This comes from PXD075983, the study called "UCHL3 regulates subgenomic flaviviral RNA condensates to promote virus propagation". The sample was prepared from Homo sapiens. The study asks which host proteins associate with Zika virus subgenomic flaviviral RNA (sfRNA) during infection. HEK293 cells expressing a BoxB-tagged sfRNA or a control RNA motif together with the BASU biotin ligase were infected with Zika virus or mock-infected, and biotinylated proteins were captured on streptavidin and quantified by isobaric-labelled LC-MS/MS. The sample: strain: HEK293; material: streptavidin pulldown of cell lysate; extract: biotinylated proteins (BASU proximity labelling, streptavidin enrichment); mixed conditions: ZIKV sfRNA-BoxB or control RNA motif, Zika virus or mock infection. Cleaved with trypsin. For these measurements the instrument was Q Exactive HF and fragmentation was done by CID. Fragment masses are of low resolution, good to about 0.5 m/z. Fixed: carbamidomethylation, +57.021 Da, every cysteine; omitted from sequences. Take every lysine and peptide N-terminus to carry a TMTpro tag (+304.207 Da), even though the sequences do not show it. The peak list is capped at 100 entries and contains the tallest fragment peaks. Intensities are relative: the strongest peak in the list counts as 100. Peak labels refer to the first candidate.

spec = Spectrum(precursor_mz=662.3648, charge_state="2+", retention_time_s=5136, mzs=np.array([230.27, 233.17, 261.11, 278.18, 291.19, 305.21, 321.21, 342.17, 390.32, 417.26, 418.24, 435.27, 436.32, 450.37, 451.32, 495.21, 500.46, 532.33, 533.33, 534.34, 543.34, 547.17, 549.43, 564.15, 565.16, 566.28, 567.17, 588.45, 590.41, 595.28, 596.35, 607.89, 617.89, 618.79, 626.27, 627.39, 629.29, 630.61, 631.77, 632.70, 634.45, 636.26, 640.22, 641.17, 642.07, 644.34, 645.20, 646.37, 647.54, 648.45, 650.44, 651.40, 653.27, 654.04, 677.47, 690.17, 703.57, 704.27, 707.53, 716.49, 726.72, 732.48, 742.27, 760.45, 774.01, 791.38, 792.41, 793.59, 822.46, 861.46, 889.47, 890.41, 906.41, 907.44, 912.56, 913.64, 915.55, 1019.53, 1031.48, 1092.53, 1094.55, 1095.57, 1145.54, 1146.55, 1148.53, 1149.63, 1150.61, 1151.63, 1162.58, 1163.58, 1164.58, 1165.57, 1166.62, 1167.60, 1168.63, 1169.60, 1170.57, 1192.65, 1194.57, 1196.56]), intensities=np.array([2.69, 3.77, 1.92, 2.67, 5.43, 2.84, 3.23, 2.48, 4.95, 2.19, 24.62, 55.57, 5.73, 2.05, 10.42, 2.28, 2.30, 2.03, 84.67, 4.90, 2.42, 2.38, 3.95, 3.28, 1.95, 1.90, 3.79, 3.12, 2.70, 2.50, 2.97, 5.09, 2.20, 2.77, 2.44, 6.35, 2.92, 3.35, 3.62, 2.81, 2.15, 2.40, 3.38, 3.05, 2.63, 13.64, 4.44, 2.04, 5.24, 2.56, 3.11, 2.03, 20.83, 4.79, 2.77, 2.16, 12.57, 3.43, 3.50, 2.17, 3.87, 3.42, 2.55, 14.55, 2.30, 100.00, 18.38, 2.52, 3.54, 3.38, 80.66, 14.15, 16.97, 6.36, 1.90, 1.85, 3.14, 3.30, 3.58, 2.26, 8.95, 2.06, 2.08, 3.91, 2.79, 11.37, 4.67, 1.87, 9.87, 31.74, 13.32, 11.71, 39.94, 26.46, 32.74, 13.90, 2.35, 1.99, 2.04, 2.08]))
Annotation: y3 +PYR 435.27; y7 791.38; y8 +D 906.41; b2 +LD 533.33; b3 +G 590.41; b5 +GI 760.45; b6 +E 889.47; b8 +PY 1149.63; y3-H2O 417.26; b4-H2O 629.29; a1 390.32; a5 732.48; a6 861.46; b1 or y3-NH3 418.24; p-H2O++ 653.27; y3 13C 436.32; b2 13C 534.34; y7 13C 792.41; b6 13C 890.41; y8 13C 907.44; b8 13C 1150.61
Putative IDs:
#1 LDGGIEPYR [99%]
Formula: C53[13C]7H95N13[15N]2O18; Precursor error: -0.3 ppm; Share of listed intensity explained: 54%; Backbone bonds with an ion: 6 of 8; Protein: REST corepressor 1 (RCOR1, Q9UKL0); Location: 366-374; Protein's organism: Homo sapiens; Precursor neutral mass: 1322.715 Da; Residues the ladder does not order: G4-I5, P7-Y8